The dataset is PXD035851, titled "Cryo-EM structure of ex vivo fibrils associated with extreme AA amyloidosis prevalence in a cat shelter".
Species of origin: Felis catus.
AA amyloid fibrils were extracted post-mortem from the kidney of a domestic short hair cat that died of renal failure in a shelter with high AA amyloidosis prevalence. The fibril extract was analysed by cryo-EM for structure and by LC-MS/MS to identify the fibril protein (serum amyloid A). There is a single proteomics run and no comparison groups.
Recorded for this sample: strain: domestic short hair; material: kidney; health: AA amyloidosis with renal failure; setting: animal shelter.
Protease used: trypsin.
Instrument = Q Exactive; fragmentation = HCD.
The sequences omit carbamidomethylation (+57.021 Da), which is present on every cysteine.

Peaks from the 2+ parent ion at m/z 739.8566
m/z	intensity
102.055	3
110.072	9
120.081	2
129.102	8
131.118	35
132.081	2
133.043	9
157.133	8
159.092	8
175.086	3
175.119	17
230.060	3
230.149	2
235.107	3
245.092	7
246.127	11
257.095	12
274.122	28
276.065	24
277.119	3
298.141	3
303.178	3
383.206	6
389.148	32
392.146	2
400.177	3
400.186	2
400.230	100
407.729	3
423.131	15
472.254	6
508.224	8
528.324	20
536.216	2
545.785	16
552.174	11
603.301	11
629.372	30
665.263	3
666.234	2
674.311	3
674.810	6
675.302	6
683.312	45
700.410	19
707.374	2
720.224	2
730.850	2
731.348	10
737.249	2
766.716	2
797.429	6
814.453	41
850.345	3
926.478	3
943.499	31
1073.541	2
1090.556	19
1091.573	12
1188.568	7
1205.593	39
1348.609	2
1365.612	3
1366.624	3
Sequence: ICDFENATKPQR
Confidence: confident
Modified residues: only the fixed ones
Precursor error: +0.2 ppm
Explained intensity: 82%
Bond coverage: 11 of 11
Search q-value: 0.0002
Source protein: Hydroxysteroid 17-beta dehydrogenase 4 (HSD17B4, A0ABI7YI61)
Position in protein: 305-316
Explained peaks:
175.119 → y1+
303.178 → y2+
400.230 → y3+
528.324 → y4+
629.372 → y5+
700.410 → y6+
814.453 → y7+
407.729 → y7++
943.499 → y8+
472.254 → y8++
1090.556 → y9+
545.785 → y9++
1205.593 → y10+
603.301 → y10++
1365.612 → y11+
683.312 → y11++
274.122 → b2+
389.148 → b3+
536.216 → b4+
665.263 → b5+
850.345 → b7+
383.206 → y3-NH3+
797.429 → y7-NH3+
926.478 → y8-NH3+
1073.541 → y9-NH3+
1188.568 → y10-NH3+
1348.609 → y11-NH3+
674.311 → y11-H2O++
674.810 → y11-NH3++
246.127 → a2+
508.224 → a4+
730.850 → parent-H2O++
731.348 → parent-NH3++
230.149 → int. TK
276.065 → int. CD
277.119 → int. FE
392.146 → int. DFE
423.131 → int. CDF
552.174 → int. CDFE
102.055 → Imm-E
120.081 → Imm-F
133.043 → Imm-C(cam)
1366.624 → y11+ M+1